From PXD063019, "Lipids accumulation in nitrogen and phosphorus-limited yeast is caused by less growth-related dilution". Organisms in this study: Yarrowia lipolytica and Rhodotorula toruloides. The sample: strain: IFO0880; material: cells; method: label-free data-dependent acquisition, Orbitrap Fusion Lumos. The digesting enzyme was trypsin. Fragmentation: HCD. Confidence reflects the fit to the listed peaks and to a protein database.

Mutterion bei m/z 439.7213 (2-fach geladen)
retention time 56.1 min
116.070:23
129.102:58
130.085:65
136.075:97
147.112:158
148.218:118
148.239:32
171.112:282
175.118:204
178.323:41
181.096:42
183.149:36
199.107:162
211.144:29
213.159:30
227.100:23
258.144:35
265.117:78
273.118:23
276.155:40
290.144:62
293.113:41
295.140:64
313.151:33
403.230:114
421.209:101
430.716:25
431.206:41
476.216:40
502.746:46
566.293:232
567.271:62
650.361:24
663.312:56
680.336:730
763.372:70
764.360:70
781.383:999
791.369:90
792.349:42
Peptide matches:
1) PTNYLDR, 0.99
PTMs: none
Chemical formula: C38H59N11O13
Share of listed intensity explained: 74%
Observed mass: 877.428 Da
Cleavage: one end was not made by the enzyme
Fragment ions: 136.075 (immonium Y), 171.112 (a2), 175.118 (y1), 181.096 (b2-H2O), 199.107 (b2), 273.118 (y2-NH3), 290.144 (y2), 295.140 (b3-H2O), 313.151 (b3), 403.230 (y3), 430.716 (prec-H2O++), 431.206 (prec-NH3++), 476.216 (b4), 566.293 (y4), 663.312 (y5-NH3), 680.336 (y5), 763.372 (y6-H2O), 764.360 (y6-NH3), 781.383 (y6)